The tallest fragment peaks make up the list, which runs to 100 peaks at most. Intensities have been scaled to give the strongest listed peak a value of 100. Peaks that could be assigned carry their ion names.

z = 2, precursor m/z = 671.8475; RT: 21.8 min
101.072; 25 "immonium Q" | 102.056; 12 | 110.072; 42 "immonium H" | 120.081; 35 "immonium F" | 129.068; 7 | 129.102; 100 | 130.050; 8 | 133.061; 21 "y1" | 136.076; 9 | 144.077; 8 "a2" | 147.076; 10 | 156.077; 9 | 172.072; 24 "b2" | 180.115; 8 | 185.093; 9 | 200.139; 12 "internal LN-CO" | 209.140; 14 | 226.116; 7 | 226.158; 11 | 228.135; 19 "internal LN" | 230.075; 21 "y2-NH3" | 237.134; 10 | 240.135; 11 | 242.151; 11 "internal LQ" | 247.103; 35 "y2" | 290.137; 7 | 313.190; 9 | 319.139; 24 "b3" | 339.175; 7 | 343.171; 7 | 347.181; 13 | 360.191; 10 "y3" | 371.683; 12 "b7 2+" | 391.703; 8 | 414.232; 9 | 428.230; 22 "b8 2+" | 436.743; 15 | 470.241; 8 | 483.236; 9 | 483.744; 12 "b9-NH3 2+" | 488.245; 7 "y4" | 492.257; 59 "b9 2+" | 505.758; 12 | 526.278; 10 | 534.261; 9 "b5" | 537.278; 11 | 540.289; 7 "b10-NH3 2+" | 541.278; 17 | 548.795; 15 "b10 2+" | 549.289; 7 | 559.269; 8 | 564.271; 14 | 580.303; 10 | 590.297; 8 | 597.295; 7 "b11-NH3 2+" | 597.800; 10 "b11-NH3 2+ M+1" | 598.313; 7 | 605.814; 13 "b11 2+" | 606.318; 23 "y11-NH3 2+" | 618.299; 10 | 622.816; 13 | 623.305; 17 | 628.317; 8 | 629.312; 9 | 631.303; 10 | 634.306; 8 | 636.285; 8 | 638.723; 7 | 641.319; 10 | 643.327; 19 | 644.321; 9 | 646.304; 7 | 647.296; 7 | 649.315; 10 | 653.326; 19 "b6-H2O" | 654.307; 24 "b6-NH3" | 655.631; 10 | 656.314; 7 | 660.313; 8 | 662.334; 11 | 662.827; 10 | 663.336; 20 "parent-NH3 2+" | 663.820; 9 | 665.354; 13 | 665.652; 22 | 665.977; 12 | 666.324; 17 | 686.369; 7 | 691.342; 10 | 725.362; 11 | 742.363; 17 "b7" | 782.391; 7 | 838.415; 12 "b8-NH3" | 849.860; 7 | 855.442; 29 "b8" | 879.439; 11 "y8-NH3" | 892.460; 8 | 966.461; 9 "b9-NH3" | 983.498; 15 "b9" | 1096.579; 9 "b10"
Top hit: NGFKSHALQLNN (secure, 99%)
Formula: C58H91N19O18; Calculated mass: 1341.6789 Da; Precursor mass error: +1.1 ppm; Bond coverage: 8 of 11; Order taken from the database: N1-G2, K4-S5, H6-A7

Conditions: Sample origin: Homo sapiens. Healthy donors gave serum before a meal and 3, 5, 7 and 9 h after a meal to follow how microbiota-derived (non-human) peptides in the bloodstream change over time after food intake. Serum peptidomes were searched against a combined human and human-microbiota protein database. Experimental condition: material: blood serum; clinical group: healthy; extract: endogenous peptides (below 10 kDa ultrafiltrate, C18 desalted). Enzyme: none (no digestion step). The mass spectrometer used for acquisition was Q Exactive HF.